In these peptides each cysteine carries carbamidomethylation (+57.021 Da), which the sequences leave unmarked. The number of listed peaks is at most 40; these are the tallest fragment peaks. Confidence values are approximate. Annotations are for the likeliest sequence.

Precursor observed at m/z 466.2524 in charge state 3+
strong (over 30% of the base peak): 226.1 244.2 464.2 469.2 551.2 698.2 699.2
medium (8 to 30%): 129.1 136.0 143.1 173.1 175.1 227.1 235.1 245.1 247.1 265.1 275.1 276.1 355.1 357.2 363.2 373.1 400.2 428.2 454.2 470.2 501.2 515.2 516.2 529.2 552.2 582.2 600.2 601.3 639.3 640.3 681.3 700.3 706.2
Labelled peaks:
175.1: y1
363.2: y3
400.2: b4
464.2: y4
551.2: y5
552.2: y5 iso1
582.2: b6-H2O
600.2: b6
601.3: b6 iso1
681.3: b7-H2O or y6-NH3
698.2: y6
Top candidate: VKN(+0.98)GVTVFSTSTR
Confidence: fairly high
Mods: deamidation on N3
Chemical formula: C60H101N17O21
Calculated monoisotopic mass: 1395.7358 Da
Backbone bonds with an ion: 7 of 12
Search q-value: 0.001
From protein: Aconitate hydratase B (Tery_0664, Q118H1)
Neutral mass: 1395.735 Da
Residues the ladder does not order: V1-G4, V5-T6, S11-T12

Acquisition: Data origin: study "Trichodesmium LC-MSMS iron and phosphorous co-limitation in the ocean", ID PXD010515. Species sampled: Trichodesmium erythraeum IMS101. The sample: strain: IMS101. The digesting enzyme was trypsin. Measurements were performed with Orbitrap Fusion as the instrument. MS2 resolution: low (0.5 m/z tolerance).